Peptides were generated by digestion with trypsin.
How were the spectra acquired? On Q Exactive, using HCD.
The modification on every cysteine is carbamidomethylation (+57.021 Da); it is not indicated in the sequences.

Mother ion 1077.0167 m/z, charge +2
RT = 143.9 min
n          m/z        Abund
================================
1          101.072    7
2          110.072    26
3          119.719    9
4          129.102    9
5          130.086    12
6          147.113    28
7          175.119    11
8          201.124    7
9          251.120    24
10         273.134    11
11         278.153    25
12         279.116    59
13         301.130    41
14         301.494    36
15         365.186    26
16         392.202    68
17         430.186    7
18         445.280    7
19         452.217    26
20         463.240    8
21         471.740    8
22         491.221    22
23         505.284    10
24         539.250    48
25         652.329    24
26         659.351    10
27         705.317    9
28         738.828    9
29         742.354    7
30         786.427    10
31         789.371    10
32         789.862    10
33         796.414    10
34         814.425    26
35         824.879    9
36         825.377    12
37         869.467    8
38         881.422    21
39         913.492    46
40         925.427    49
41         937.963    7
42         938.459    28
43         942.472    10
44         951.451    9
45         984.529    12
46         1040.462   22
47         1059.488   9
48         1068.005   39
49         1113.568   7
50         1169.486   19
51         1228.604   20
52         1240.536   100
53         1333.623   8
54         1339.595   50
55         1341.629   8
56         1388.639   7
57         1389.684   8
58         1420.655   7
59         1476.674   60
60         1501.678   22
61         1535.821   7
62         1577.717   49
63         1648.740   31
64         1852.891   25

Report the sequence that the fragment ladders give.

The precursor is at m/z 1077.0167, its charge is 2+, and its neutral mass is 2152.019 Da.

The y series is read from the C-terminus and starts from water plus a proton (19.018):
y1 147.113: +128.095 = K
y2 278.153: +131.040 = M
y3 365.186: +87.033 = S
y4 452.217: +87.031 = S
y5 539.250: +87.033 = S
y6 652.329: +113.079 = L/I
y? 925.427: +273.098 = tentatively C(+57.02) + L/I, or S + W, order unknown
y? 1040.462: +115.035 = D
y? 1169.486: +129.024 = E
y? 1240.536: +71.050 = A
y? 1339.595: +99.059 = V
y? 1577.717: +238.122 = tentatively H + T, order unknown
y? 1648.740: +71.023 = A
From the last y ion up to MH+: 504.29 = a gap of unknown composition

Reading the b ions from the N-terminus, with a proton (1.007) as the start:
b2 279.116: +278.109 = tentatively D + Y, or F + M, order unknown
b3 392.202: +113.086 = L/I
b4 505.284: +113.082 = L/I
b? 814.425: +309.141 = a gap of unknown composition
b? 913.492: +99.067 = V
b? 984.529: +71.037 = A
b? 1113.568: +129.039 = E
b? 1228.604: +115.036 = D

Combined: (278.109 Da)LLA(238.122 Da)VAED(273.098 Da)LSSSMK. These steps give only the mass of each gap. Read L as L or I.

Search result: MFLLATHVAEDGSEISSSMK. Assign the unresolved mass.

MF accounts for the 278.109 gap (calc. 278.109).
TH accounts for the 238.122 gap (calc. 238.107).
GSE accounts for the 273.098 gap (calc. 273.096).
Peptide mass: 2152.018 Da (calculated).

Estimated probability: 99%
Interpreted peaks:
* 110.072 = imm H
* 129.102 = y1-18
* 130.086 = y1-17
* 147.113 = y1
* 201.124 = IS internal
* 251.120 = a2
* 278.153 = y2
* 279.116 = b2
* 365.186 = y3
* 392.202 = b3
* 445.280 = FLLA internal
* 452.217 = y4
* 505.284 = b4
* 539.250 = y5
* 652.329 = y6
* 659.351 = b6-18
* 738.828 = y14^2+
* 742.354 = b14-18^2+
* 789.371 = y15^2+
* 796.414 = b7-18
* 814.425 = b7
* 824.879 = y16^2+
* 825.377 = y16^2+ M+1
* 881.422 = y17^2+
* 913.492 = b8
* 925.427 = y9
* 937.963 = y18^2+
* 938.459 = b18^2+
* 984.529 = b9
* 1040.462 = y10
* 1068.005 = p-18^2+
* 1113.568 = b10
* 1169.486 = y11
* 1228.604 = b11
* 1240.536 = y12
* 1339.595 = y13
* 1476.674 = y14
* 1501.678 = b14
* 1577.717 = y15
* 1648.740 = y16